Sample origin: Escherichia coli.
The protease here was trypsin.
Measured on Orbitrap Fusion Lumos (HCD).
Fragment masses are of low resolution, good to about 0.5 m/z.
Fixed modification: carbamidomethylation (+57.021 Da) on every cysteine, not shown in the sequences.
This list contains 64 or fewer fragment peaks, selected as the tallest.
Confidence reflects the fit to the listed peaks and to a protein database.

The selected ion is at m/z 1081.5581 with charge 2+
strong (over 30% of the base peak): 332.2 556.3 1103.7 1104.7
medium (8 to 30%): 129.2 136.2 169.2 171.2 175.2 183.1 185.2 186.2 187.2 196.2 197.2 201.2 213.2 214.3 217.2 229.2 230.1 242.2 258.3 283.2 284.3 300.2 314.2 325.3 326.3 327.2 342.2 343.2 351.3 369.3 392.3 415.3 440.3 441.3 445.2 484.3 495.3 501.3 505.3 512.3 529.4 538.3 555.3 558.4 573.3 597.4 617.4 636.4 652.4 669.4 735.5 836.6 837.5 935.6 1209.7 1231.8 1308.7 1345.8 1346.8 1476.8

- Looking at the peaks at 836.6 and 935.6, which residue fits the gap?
  Gap of 99.0 observed, consistent with residue mass 99.1 for valine (V).

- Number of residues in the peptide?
  The peptide has 19 residues.

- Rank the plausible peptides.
  * QITDDLMNQPAVTVTNFVR (fairly high)

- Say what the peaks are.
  {"175.2": "y1", "214.3": "a2", "242.2": "b2", "325.3": "b3-H2O", "326.3": "b3-NH3", "343.2": "b3", "440.3": "b4-H2O", "555.3": "b5-H2O", "556.3": "b5-NH3", "573.3": "b5", "636.4": "y5", "669.4": "b6-NH3", "735.5": "y6", "836.6": "y7", "837.5": "y7 M+1", "935.6": "y8", "1103.7": "y10", "1104.7": "y10 M+1", "1209.7": "b11-H2O", "1231.8": "y11", "1308.7": "b12-H2O", "1345.8": "y12", "1346.8": "y12 M+1", "1476.8": "y13"}

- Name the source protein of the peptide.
  Soluble lytic murein transglycosylase (slt, P0AGC4), residues 72 to 90.

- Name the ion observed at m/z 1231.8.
  The peak at m/z 1231.8 is the ion y11, which here means the last 11 residues (QPAVTVTNFVR), charge 1+.

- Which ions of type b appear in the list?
  b2, b3 and b5.